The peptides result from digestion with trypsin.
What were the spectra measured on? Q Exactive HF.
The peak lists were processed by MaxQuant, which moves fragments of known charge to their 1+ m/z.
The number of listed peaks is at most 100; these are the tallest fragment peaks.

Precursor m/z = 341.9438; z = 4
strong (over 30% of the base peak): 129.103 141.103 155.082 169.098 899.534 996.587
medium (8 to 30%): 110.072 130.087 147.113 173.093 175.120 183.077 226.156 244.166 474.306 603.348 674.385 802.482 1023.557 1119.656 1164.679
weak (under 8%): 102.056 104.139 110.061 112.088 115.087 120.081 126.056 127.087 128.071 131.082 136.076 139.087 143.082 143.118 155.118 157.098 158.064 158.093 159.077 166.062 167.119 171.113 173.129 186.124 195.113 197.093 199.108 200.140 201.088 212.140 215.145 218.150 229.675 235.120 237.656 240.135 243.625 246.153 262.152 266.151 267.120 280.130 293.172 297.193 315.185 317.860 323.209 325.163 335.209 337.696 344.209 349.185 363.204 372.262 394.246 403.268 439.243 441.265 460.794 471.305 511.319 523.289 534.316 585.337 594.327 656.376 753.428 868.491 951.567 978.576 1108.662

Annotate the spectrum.
a1 102.06; y1-H2O 129.10; y1-NH3 130.09; int. AP-CO 141.10; y1 147.11; int. PP-CO 167.12; int. AP 169.10; a2 173.09; b2-H2O 183.08; int. PP 195.11; y2-H2O 200.14; b2 201.09; y2 218.15; int. PK 226.16; y4++ 237.66; int. APA 240.14; int. PAP 266.15; b3-H2O 280.13; y5-H2O++ 293.17; int. PKA 297.19; int. PPK 323.21; y6++ 337.70; int. PAPP 363.20; int. APPK 394.25; y3 403.27; y8-H2O++ 441.27; y4 474.31; int. PPKAE 523.29; y10++ 534.32; y5-H2O 585.34; int. PPKAEA 594.33; y5 603.35; y6-H2O 656.38; y6 674.39; y7 802.48; y8 899.53; y9-H2O 978.58; y9 996.59; y11 1164.68

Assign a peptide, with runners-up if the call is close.
#1 EAPAPPKAEAK(+57.02)AK: 0.90